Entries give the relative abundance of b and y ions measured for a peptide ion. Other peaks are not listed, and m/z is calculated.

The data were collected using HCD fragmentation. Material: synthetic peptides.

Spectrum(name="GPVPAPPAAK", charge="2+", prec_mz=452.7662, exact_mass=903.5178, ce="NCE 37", ms2=[(147.113, 0.05, "y1"), (155.081, 0.81, "b2"), (218.150, 0.03, "y2"), (242.150, 0.06, "y5²⁺"), (254.150, 0.04, "b3"), (289.187, 0.02, "y3"), (326.195, 0.06, "y7²⁺"), (386.240, 0.18, "y4"), (483.293, 1.00, "y5"), (554.330, 0.09, "y6"), (651.382, 0.20, "y7"), (750.451, 0.02, "y8")])

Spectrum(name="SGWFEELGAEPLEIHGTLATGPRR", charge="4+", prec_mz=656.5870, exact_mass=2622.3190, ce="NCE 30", ms2=[(145.061, 0.01, "b2"), (175.119, 0.06, "y1"), (331.140, 0.23, "b3"), (464.770, 0.07, "y9²⁺"), (478.208, 0.05, "b4"), (506.623, 0.48, "y14³⁺"), (533.299, 0.12, "y10²⁺"), (589.841, 0.12, "y11²⁺"), (592.323, 0.11, "y17³⁺"), (607.251, 0.05, "b5"), (630.018, 0.06, "y18³⁺"), (654.363, 0.14, "y12²⁺"), (657.379, 0.91, "y6"), (710.905, 0.07, "y13²⁺"), (736.294, 0.05, "b6"), (759.431, 1.00, "y14²⁺"), (823.952, 0.14, "y15²⁺"), (859.471, 0.10, "y16²⁺"), (887.982, 0.42, "y17²⁺"), (944.524, 0.12, "y18²⁺"), (1009.045, 0.04, "y19²⁺")])

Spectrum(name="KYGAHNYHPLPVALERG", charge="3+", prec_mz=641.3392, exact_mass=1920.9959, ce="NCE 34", ms2=[(232.140, 0.05, "y2"), (292.166, 0.02, "b2"), (336.167, 0.02, "b6²⁺"), (361.183, 0.02, "y3"), (371.216, 0.14, "y7²⁺"), (417.698, 0.01, "b7²⁺"), (420.224, 0.01, "b4"), (427.758, 0.01, "y8²⁺"), (474.267, 0.03, "y4"), (476.285, 0.01, "y9²⁺"), (486.228, 0.25, "b8²⁺"), (534.754, 0.11, "b9²⁺"), (544.814, 0.01, "y10²⁺"), (545.304, 0.17, "y5"), (557.283, 0.03, "b5"), (591.296, 0.07, "b10²⁺"), (644.373, 0.08, "y6"), (671.326, 0.02, "b6"), (683.367, 0.02, "y12²⁺"), (741.425, 1.00, "y7"), (751.897, 0.04, "y13²⁺"), (787.415, 0.01, "y14²⁺"), (815.926, 0.09, "y15²⁺"), (834.389, 0.09, "b7"), (854.509, 0.07, "y8"), (897.458, 0.09, "y16²⁺"), (951.562, 0.46, "y9"), (971.448, 0.17, "b8"), (1088.621, 0.07, "y10"), (1181.585, 0.01, "b10"), (1251.684, 0.02, "y11"), (1365.727, 0.01, "y12")])

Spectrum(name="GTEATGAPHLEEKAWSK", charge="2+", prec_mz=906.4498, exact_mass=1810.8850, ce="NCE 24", ms2=[(234.145, 0.26, "y2"), (288.119, 0.09, "b3"), (420.224, 0.17, "y3"), (491.261, 0.13, "y4"), (517.225, 0.08, "b6"), (588.262, 0.15, "b7"), (612.822, 0.16, "y10²⁺"), (676.852, 0.10, "y12²⁺"), (762.894, 0.19, "y14²⁺"), (789.881, 0.12, "b15²⁺"), (822.374, 0.08, "b9"), (827.415, 0.12, "y15²⁺"), (833.397, 0.10, "b16²⁺"), (877.441, 0.15, "y7"), (1224.637, 1.00, "y10"), (1295.674, 0.11, "y11"), (1352.696, 0.18, "y12"), (1453.743, 0.11, "y13"), (1578.755, 0.10, "b15")])

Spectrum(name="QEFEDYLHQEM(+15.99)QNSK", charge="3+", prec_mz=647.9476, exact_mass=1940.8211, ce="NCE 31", ms2=[(147.113, 0.32, "y1"), (234.145, 0.48, "y2"), (258.108, 0.32, "b2"), (348.188, 0.21, "y3"), (440.695, 0.03, "y7²⁺"), (476.246, 0.13, "y4"), (509.225, 0.92, "y8²⁺"), (531.730, 0.03, "b8²⁺"), (565.767, 0.39, "y9²⁺"), (623.282, 0.19, "y5"), (647.298, 0.50, "y10²⁺"), (704.812, 1.00, "y11²⁺"), (752.324, 0.42, "y6"), (769.333, 0.75, "y12²⁺"), (842.867, 0.65, "y13²⁺"), (880.383, 0.53, "y7"), (898.365, 0.09, "b14²⁺"), (907.388, 0.49, "y14²⁺"), (1017.442, 0.44, "y8"), (1062.453, 0.09, "b8"), (1130.526, 0.05, "y9")])